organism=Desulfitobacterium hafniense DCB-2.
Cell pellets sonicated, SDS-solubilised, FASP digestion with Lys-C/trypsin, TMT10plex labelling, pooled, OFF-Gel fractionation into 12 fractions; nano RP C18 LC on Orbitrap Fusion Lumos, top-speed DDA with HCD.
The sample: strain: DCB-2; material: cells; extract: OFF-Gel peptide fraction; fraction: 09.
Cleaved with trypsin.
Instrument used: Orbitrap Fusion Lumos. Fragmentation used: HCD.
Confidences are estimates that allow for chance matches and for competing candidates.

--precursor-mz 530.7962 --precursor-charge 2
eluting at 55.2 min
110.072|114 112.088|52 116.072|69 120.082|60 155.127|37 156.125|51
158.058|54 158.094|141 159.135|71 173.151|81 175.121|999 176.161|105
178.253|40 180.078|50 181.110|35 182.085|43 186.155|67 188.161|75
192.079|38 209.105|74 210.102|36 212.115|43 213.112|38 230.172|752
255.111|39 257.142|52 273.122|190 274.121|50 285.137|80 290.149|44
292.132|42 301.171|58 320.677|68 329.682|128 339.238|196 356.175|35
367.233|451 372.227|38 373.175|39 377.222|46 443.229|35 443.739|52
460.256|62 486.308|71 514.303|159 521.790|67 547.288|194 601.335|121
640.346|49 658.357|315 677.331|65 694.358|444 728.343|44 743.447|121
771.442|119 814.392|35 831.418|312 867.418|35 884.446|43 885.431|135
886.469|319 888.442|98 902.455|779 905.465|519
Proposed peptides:
  [TMT6plex]-HFSGLDR - very high
PTMs: a TMT 6/10/11-plex tag on the N-terminus
Precursor mass error: +10.8 ppm
Precursor neutral mass: 1059.578 Da
Termini: one end was not made by the enzyme
Peak labels: 110.072: imm H; 112.088: imm R-17; 120.082: imm F; 158.094: y1-17; 175.121: y1; 230.172: tag ion; 273.122: y2-17; 274.121: int. FSG-18; 290.149: y2; 292.132: int. FSG; 320.677: b4-18(2+); 329.682: b4(2+); 339.238: a1; 367.233: b1; 373.175: int. SGLD; 377.222: b5-18(2+); 443.229: y4-17; 443.739: b6(2+); 460.256: y4; 486.308: a2; 514.303: b2; 521.790: parent-18(2+); 547.288: y5; 601.335: b3; 640.346: b4-18; 658.357: b4; 677.331: y6-17; 694.358: y6; 743.447: a5; 771.442: b5; 886.469: b6